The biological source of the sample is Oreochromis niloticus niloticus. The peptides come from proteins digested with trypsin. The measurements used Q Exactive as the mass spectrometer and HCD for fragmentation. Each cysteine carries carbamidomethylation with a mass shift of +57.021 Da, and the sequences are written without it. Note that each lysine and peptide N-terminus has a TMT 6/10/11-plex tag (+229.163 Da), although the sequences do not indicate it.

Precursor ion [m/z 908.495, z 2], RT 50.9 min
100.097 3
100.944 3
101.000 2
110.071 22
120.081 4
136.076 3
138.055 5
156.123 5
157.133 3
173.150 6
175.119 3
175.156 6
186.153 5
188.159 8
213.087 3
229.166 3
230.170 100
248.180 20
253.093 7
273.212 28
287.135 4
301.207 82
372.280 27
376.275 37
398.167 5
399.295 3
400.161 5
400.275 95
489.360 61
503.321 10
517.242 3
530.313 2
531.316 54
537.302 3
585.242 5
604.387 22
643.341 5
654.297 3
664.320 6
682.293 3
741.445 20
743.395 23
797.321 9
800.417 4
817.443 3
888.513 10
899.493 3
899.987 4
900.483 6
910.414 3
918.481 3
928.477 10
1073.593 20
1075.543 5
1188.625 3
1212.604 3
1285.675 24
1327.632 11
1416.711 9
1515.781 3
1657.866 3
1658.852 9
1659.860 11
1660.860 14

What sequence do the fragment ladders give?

The 2+ precursor at m/z 908.495 corresponds to a neutral mass of 1814.975 Da.

The y series is read from the C-terminus and starts from water plus a proton (19.018):
y1 376.275: +357.257 = K(+229.16)
y2 489.360: +113.085 = L/I
y3 604.387: +115.027 = D
y4 741.445: +137.058 = H
y5 888.513: +147.068 = F
y7 1073.593: +185.080 = possibly A + N, or G + Q
y8 1188.625: +115.032 = D
y9 1285.675: +97.050 = P
y10 1416.711: +131.036 = M
y11 1515.781: +99.070 = V
Delta (MH+ - last y): 300.20 = A with the terminal +229.16

b fragments, read from the N-terminus, starting with one proton (1.007):
b1 301.207: +300.200 = A with the terminal +229.16
b2 400.275: +99.068 = V
b3 531.316: +131.041 = M
b5 743.395: +212.079 = possibly D + P
b6 800.417: +57.022 = G
b7 928.477: +128.060 = Q
b8 1075.543: +147.066 = F
b9 1212.604: +137.061 = H
b10 1327.632: +115.028 = D
MH+ minus water minus the last b ion: 470.34 = possibly K(+229.16) + L/I

AVMPDGQFHDLK is the matched peptide, and its calculated mass is 1814.975 Da. Note that the steps do not separate L from I.

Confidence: 0.99
Peaks accounted for: [(376.275, "y1"), (489.360, "y2"), (604.387, "y3"), (741.445, "y4"), (888.513, "y5"), (1073.593, "y7"), (537.302, "y7 2+"), (1188.625, "y8"), (1285.675, "y9"), (643.341, "y9 2+"), (1416.711, "y10"), (1515.781, "y11"), (301.207, "b1"), (400.275, "b2"), (531.316, "b3"), (743.395, "b5"), (800.417, "b6"), (928.477, "b7"), (1075.543, "b8"), (1212.604, "b9"), (1327.632, "b10"), (664.320, "b10 2+"), (273.212, "a1"), (372.280, "a2"), (503.321, "a3"), (900.483, "a7"), (899.493, "precursor-H2O 2+"), (899.987, "precursor-NH3 2+"), (213.087, "internal PD"), (253.093, "internal HD"), (398.167, "internal PDGQ"), (400.161, "internal FHD"), (682.293, "internal PDGQFH"), (110.071, "H immonium"), (120.081, "F immonium"), (230.170, "whole tag")]